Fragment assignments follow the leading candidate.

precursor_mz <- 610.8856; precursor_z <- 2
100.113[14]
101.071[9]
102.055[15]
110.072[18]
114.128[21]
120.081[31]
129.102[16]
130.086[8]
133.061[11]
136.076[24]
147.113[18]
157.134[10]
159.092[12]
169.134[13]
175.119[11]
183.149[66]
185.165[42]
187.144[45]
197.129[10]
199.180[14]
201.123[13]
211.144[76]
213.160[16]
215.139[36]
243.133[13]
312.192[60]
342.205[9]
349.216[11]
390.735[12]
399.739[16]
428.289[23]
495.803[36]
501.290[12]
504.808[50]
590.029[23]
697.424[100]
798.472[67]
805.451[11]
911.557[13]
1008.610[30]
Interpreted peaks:
- 147.113: y1
- 428.289: y4
- 697.424: y7
- 349.216: y7++
- 798.472: y8
- 399.739: y8++
- 911.557: y9
- 1008.610: y10
- 504.808: y10++
- 213.160: b2
- 129.102: y1-H2O
- 130.086: y1-NH3
- 201.123: y2-NH3
- 390.735: y8-H2O++
- 495.803: y10-H2O++
- 185.165: a2
- 169.134: int(VP-CO)
- 183.149: int(PL-CO)
- 187.144: int(LT-CO)
- 197.129: int(VP)
- 211.144: int(PL)
- 215.139: int(LT)
- 312.192: int(PLT)
Proposed sequence: LVPLTPATPIAK - very high, 99%
Modifications: none | Calculated mass: 1219.7540 Da | Mass error: +2.2 ppm | Explained intensity: 75% | Backbone bonds with an ion: 6 of 11 | From protein: Immunoglobulin G-binding protein G (spg, P06654) | Protein's organism: Streptococcus sp. | Observed mass: 1219.757 Da | Peptide ends: one end was not made by the enzyme

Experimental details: The sample derives from Mus musculus. The sample: material: brain. Protease: trypsin. The spectra were recorded on Q Exactive.